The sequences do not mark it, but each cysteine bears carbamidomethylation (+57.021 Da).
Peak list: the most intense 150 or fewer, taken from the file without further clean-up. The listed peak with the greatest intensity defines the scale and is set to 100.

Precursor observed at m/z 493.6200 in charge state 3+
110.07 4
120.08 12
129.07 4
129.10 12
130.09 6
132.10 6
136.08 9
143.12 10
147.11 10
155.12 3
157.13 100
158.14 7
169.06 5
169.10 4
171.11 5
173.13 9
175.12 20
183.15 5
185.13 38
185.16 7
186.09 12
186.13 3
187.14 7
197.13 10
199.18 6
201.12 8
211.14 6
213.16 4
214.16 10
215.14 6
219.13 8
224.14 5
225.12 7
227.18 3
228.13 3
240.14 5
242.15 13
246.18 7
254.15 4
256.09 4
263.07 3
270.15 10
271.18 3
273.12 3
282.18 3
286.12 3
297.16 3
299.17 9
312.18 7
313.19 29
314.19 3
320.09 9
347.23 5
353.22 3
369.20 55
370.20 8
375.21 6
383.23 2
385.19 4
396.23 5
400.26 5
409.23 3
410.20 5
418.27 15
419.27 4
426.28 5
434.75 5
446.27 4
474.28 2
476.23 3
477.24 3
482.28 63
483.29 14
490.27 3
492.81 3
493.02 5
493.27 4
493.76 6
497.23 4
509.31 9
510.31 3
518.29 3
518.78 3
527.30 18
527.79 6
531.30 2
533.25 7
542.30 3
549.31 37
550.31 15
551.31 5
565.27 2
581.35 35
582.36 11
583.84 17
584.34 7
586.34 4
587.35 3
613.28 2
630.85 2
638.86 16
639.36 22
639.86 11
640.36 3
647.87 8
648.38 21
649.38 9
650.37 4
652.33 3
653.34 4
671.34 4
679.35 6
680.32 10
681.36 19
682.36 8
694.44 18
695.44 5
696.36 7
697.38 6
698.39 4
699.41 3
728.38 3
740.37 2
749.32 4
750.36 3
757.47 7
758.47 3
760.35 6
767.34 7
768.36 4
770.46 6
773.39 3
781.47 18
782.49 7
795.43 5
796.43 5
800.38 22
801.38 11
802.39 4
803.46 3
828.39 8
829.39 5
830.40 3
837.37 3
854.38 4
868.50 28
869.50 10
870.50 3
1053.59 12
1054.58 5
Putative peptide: ALQLGQSSLVLGHR
Est. probability: 99%
Also possible: none
Formula: C64H111N21O19; Monoisotopic mass: 1477.8365 Da; Precursor error: +1.1 ppm; Protein: Nuclear pore membrane glycoprotein 210 (NUP210, Q8TEM1); Position in protein: 312-325; Taxon: Homo sapiens; Measured neutral mass: 1477.838 Da; Order taken from the database: A1-L2, G5-Q6
Peak labels: immonium H = 110.07; int LG-CO = 143.12; a2 = 157.13; a2 13C = 158.14; int LG = 171.11; int SL-CO = 173.13; y1 = 175.12; b2 = 185.13; int LV-CO = 185.16; int GQ = 186.09; b2 13C = 186.13; int SL = 201.12; int LV = 213.16; int LQ-CO = 214.16; int LQ = 242.15; int GQS = 273.12; int QLG = 299.17; y2 = 312.18; b3 = 313.19; b3 13C = 314.19; y3 = 369.20; y3 13C = 370.20; y8++ = 434.75; y4 = 482.28; y4 13C = 483.29; y9-NH3++ = 490.27; y10-H2O++ = 518.29; y10++ = 527.30; y10++ 13C = 527.79; y5 = 581.35; y5 13C = 582.36; y11++ = 583.84; y11++ 13C = 584.34; y12-H2O++ = 638.86; y12-NH3++ = 639.36; y12-NH3++ 13C = 639.86; y12-NH3++ 13C2 = 640.36; y12++ = 647.87; b7-NH3 = 681.36; b7-NH3 13C = 682.36; y6 = 694.44; y7 = 781.47; y8 = 868.50; y8 13C = 869.50; y10 = 1053.59; y10 13C = 1054.58

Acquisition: Organism(s): Homo sapiens. Dissociation method: HCD.